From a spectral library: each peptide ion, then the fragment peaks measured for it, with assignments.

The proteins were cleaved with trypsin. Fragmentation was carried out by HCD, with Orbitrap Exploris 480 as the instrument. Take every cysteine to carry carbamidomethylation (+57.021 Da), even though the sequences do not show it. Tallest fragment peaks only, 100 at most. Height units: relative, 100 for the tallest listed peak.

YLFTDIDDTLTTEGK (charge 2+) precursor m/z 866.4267
101.071 17
102.055 7 imm. E
110.071 13
120.081 72 imm. F
129.102 22 y1-H2O
130.065 9
130.085 7 y1-NH3
133.043 12
136.075 69 imm. Y
143.218 7
147.112 10 y1
159.077 9
159.091 38
175.118 15
176.107 9
178.528 8
183.149 19
201.122 9 internal-DI-CO
204.134 19 y2
211.143 12
217.080 7 internal-TD
221.127 15
228.134 21
229.119 9 internal-DI
235.107 12
249.126 13
249.158 100 a2
261.160 7 internal-LF
277.153 77 b2
318.176 10
325.187 19
326.183 8
346.140 9 internal-FTD-H2O
364.149 14 internal-FTD
379.203 8
412.222 8
434.227 12 y4
454.282 9
484.222 8
490.254 9
535.268 15 y5
537.285 19
575.275 8
592.261 8
604.259 9
674.340 13
675.363 9
757.371 11
803.369 11
804.390 14
829.504 13
830.499 22
848.418 8
864.429 15 y8
874.436 16
875.434 20
876.423 21
914.446 15
915.455 44
946.475 25
948.446 9
979.456 58 y9
1092.548 35 y10
1095.531 10
1101.533 11
1136.607 10
1143.618 20
1150.568 14
1188.572 10
1189.566 14 y11-H2O
1207.568 48 y11
1265.573 13
1302.613 13
1308.604 51 y12
1455.666 49 y13
1456.690 29
Probability correct: 0.90